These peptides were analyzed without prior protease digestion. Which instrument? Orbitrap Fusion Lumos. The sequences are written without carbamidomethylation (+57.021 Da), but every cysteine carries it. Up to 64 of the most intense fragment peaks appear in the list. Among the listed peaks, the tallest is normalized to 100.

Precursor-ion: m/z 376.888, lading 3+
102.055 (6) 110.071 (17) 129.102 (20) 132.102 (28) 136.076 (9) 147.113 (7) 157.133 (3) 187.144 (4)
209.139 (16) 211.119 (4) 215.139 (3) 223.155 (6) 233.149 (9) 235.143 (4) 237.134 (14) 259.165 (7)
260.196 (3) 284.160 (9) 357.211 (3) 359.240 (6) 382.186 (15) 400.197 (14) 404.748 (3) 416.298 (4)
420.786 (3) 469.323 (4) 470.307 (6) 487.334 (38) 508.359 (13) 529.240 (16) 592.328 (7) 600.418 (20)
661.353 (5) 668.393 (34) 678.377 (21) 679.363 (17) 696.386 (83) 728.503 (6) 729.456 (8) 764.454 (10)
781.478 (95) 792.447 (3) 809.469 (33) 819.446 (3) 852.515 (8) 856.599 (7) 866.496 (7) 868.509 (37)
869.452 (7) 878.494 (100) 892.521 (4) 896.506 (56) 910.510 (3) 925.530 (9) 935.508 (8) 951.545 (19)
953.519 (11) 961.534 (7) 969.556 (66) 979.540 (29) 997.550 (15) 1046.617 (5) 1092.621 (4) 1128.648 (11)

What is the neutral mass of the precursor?
1127.642 Da, the result of (m/z minus 1.00728) times 3.

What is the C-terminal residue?
Lysine [K].

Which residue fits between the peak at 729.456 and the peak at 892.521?
The gap equals 163.065 and corresponds to tyrosine (Y), which has a residue mass of 163.063.

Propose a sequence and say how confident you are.
HVYEIARIK - almost certain, 99%

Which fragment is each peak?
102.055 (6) [imm(E)] 110.071 (17) [imm(H)] 129.102 (20) [y1-H2O] 132.102 (28) [?] 136.076 (9) [imm(Y)] 147.113 (7) [y1] 157.133 (3) [?] 187.144 (4) [?]
209.139 (16) [a2] 211.119 (4) [?] 215.139 (3) [?] 223.155 (6) [?] 233.149 (9) [?] 235.143 (4) [?] 237.134 (14) [b2] 259.165 (7) [?]
260.196 (3) [y2] 284.160 (9) [?] 357.211 (3) [?] 359.240 (6) [?] 382.186 (15) [b3-H2O] 400.197 (14) [b3] 404.748 (3) [?] 416.298 (4) [y3]
420.786 (3) [?] 469.323 (4) [y4-H2O] 470.307 (6) [y4-NH3] 487.334 (38) [y4] 508.359 (13) [?] 529.240 (16) [b4] 592.328 (7) [?] 600.418 (20) [y5]
661.353 (5) [?] 668.393 (34) [?] 678.377 (21) [?] 679.363 (17) [?] 696.386 (83) [?] 728.503 (6) [?] 729.456 (8) [y6] 764.454 (10) [?]
781.478 (95) [?] 792.447 (3) [?] 809.469 (33) [?] 819.446 (3) [?] 852.515 (8) [?] 856.599 (7) [?] 866.496 (7) [?] 868.509 (37) [?]
869.452 (7) [?] 878.494 (100) [?] 892.521 (4) [y7] 896.506 (56) [?] 910.510 (3) [?] 925.530 (9) [?] 935.508 (8) [?] 951.545 (19) [?]
953.519 (11) [?] 961.534 (7) [?] 969.556 (66) [?] 979.540 (29) [?] 997.550 (15) [?] 1046.617 (5) [?] 1092.621 (4) [?] 1128.648 (11) [precursor]

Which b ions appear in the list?
b2, b3 and b4.

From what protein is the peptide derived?
Large ribosomal subunit protein uL11m (MRPL11, Q9Y3B7), residues 116 to 124.

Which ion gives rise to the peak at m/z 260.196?
The ion y2 accounts for m/z 260.196: the last 2 residues (IK), charge 1+.